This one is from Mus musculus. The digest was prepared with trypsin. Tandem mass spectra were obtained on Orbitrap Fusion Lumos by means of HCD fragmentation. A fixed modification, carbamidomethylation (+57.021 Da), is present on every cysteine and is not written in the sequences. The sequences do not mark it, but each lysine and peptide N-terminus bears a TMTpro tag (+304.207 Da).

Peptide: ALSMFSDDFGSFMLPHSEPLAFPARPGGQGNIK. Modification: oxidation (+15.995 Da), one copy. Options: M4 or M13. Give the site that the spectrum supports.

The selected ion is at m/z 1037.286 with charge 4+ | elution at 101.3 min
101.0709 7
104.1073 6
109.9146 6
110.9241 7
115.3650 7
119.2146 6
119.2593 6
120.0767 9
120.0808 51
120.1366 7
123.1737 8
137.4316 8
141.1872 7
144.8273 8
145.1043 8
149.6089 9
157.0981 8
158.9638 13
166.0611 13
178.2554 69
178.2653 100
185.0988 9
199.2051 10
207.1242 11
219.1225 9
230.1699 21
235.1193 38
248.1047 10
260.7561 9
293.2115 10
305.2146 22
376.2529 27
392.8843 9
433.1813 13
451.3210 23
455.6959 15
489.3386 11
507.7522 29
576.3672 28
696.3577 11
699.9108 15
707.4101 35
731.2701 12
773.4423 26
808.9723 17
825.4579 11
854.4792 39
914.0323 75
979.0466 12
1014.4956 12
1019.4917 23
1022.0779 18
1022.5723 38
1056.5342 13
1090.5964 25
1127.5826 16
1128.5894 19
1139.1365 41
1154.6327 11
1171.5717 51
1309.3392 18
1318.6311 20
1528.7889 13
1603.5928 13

M13 carries the modification: ALSMFSDDFGSFM(ox)LPHSEPLAFPARPGGQGNIK. For b4 at 707.4101, b5 at 854.4792 and b8 at 1171.5717, M13 gives a match and placement on M4 gives none.

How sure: very strong, 99%
Annotated peaks:
* 451.3210 = y1
* 699.9108 = y11^2
* 773.4423 = y12^2
* 808.9723 = y13^2
* 914.0323 = y15^2
* 1022.0779 = y17^2
* 1090.5964 = y18^2
* 1139.1365 = y19^2
* 376.2529 = b1
* 489.3386 = b2
* 576.3672 = b3
* 707.4101 = b4
* 854.4792 = b5
* 1056.5342 = b7
* 1171.5717 = b8
* 1318.6311 = b9
* 207.1242 = PH-CO internal
* 235.1193 = PH internal
* 101.0709 = immonium Q
* 120.0808 = immonium F
* 305.2146 = cleaved tag
* 1022.5723 = y17^2 13C